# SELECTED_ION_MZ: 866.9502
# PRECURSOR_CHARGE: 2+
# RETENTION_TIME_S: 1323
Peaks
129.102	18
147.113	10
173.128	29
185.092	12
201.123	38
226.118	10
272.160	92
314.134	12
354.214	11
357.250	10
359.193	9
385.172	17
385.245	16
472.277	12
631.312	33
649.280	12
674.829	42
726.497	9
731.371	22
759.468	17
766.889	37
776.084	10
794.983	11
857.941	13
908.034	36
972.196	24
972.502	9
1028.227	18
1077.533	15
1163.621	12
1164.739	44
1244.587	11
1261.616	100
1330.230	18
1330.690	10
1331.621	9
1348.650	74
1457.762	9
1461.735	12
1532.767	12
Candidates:
  SIAISPSPFRETGNEK (90%)
Chemical formula: C75H121N21O26; Matched intensity: 67%; Bond coverage: 6 of 15; Taxon: Akkermansia muciniphila
Peak labels: 129.102 = y1-H2O, 147.113 = y1, 173.128 = a2, 185.092 = int. SP, 201.123 = b2, 272.160 = b3, 357.250 = a4, 385.245 = b4, 472.277 = b5, 631.312 = y11++, 674.829 = y12++, 731.371 = y13++, 766.889 = y14++, 857.941 = precursor-H2O++, 1077.533 = y9, 1244.587 = y11-NH3, 1261.616 = y11, 1331.621 = y12-NH3, 1348.650 = y12, 1461.735 = y13, 1532.767 = y14

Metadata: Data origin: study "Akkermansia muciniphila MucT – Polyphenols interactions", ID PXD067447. The sample is from Akkermansia muciniphila ATCC BAA-835. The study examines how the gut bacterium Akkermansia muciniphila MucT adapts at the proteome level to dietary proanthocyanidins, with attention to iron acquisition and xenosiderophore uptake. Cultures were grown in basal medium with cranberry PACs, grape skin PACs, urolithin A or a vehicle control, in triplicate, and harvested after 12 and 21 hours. Protease: trypsin. The measurements used Orbitrap Exploris 480 as the mass spectrometer and HCD for fragmentation.